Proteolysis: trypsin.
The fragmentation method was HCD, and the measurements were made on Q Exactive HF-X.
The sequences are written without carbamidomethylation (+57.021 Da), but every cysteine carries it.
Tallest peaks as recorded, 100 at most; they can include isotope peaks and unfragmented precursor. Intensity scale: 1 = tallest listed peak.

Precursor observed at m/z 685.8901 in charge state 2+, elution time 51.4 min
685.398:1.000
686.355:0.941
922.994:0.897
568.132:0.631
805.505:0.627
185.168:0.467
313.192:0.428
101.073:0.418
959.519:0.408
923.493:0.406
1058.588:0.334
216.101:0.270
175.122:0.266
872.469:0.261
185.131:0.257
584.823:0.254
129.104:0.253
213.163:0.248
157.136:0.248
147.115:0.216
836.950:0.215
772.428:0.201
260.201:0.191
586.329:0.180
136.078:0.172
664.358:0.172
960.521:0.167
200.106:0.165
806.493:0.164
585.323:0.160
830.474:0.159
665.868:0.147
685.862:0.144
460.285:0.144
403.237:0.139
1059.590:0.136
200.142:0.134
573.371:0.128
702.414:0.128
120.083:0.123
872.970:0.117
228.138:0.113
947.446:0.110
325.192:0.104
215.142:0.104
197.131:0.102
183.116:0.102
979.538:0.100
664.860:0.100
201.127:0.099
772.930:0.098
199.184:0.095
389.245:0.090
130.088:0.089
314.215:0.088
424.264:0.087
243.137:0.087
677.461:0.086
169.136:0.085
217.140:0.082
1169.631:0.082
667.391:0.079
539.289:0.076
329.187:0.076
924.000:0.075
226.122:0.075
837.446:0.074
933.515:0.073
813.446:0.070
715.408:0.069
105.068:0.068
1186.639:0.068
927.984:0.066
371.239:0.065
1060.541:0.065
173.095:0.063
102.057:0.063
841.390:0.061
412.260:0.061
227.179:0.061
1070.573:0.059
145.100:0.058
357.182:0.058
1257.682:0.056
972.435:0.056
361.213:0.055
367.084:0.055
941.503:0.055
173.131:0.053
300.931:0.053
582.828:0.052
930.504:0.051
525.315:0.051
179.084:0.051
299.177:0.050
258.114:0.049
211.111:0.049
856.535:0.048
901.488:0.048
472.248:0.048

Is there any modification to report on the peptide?
The answer is no.

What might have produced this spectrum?
LAQVEQELAELK
Reliability: 0.99

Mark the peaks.
Imm-Q at 101.073; Imm-E at 102.057; y1-H2O at 129.104; y1-NH3 at 130.088; y1 at 147.115; a2 at 157.136; b2 at 185.131; y2 at 260.201; internal-AQV at 299.177; b3 at 313.192; internal-QVE at 357.182; y3 at 389.245; b4 at 412.260; y4 at 460.285; y5 at 573.371; y10-H2O++ at 584.823; y10-H2O++ iso1 at 585.323; y6 at 702.414; y7-NH3 at 813.446; y7 at 830.474; y8-H2O at 941.503; y8 at 959.519; y8 iso1 at 960.521; y9 at 1058.588; y9 iso1 at 1059.590; y10-NH3 at 1169.631; y10 at 1186.639; y11 at 1257.682